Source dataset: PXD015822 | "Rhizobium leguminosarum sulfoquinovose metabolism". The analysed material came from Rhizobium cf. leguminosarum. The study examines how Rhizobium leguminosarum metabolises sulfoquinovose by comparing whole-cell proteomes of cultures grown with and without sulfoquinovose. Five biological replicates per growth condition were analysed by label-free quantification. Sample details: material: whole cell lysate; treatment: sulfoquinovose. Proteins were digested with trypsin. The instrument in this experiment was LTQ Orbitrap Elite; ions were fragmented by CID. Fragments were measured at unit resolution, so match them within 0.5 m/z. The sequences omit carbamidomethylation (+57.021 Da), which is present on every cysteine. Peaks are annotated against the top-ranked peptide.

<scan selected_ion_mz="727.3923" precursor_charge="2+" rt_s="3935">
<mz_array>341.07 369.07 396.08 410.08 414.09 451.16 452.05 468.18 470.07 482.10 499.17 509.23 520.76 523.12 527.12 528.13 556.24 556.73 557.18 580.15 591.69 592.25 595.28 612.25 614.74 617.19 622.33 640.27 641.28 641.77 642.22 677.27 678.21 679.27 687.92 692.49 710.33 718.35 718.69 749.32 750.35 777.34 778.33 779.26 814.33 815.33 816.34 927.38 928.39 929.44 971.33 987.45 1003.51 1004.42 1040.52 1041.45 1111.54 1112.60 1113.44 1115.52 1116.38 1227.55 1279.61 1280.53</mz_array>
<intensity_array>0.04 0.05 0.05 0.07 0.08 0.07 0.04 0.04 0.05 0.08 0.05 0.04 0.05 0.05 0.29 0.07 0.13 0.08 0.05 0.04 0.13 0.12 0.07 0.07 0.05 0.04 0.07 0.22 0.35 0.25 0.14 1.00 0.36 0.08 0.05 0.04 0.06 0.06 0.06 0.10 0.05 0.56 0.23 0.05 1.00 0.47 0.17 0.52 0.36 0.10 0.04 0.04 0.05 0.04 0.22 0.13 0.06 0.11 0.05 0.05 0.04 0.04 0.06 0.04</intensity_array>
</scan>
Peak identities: 677.27 y5 | 814.33 y6 | 777.34 b8 | 927.38 y7 | 815.33 y6 iso1 | 678.21 y5 iso1 | 928.39 y7 iso1 | 641.28 y11++ | 527.12 b6 | 778.33 b8 iso1 | 640.27 b7 | 1040.52 y8 | 1041.45 y8 iso1 | 556.24 y9++ | 591.69 y10++ | 749.32 a8 | 414.09 b5 | 612.25 a7 | 451.16 y3 | 528.13 b6 iso1 | 622.33 b7-H2O | 718.35 p-H2O++ | 1279.61 b12 | 1111.54 y9 | 499.17 a6 | 1003.51 b10 | 396.08 b5-H2O | 520.76 y8++ | 509.23 b6-H2O | 1280.53 b12 iso1 | 580.15 y4
Sequence: GDVAALLHPELYR, probability 99%
Chemical formula: C66H104N18O19; Calculated mass: 1452.7725 Da; Explained intensity: 76%; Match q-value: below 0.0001; Precursor neutral mass: 1452.770 Da